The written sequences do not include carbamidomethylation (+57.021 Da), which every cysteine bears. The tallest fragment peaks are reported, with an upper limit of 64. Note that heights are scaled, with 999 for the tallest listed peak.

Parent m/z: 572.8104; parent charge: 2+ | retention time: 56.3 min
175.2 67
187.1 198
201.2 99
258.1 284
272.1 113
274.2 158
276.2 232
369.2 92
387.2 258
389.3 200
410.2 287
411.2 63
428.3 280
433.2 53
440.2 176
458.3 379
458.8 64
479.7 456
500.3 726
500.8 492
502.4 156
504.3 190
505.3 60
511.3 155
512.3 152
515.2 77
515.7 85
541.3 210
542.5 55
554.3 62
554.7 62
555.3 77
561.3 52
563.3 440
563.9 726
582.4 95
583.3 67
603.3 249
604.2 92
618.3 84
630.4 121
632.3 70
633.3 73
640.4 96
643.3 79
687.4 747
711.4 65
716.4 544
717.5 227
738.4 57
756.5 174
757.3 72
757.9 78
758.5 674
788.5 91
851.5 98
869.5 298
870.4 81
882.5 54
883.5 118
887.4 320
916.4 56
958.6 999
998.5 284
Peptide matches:
1. SVAEAGQLLEK: high
Calculated mass: 1143.6136 Da; Protein match: Uncharacterized protein (AB1Y20_023197, A0AB34JER7); Residues: 817-827; Order taken from the database: S1-V2
Peak assignments: y9 958.6; y6 687.4; precursor-H2O²⁺ 563.9; y7 758.5; y9²⁺ 479.7; b5 458.3; y8 887.4; b9 869.5; b10 998.5; b3 258.1; b4 387.2; y2 276.2; y3 389.3; b2 187.1; b5-H2O 440.2; b8 756.5; y4 502.4; y5 630.4; b9-H2O 851.5; b4-H2O 369.2; b9+i 870.4; b7 643.3; b6 515.2; b8-H2O 738.4

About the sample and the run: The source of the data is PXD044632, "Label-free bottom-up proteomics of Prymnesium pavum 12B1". Source species: Prymnesium parvum. Conditions of this sample: strain: 12B1; material: lyophilized cell pellet; extract: tryptic peptides (urea/SDS lysate). The peptides result from digestion with trypsin. Instrument: Orbitrap Fusion; fragmentation: CID. Expect fragment mass errors of up to 0.5 m/z.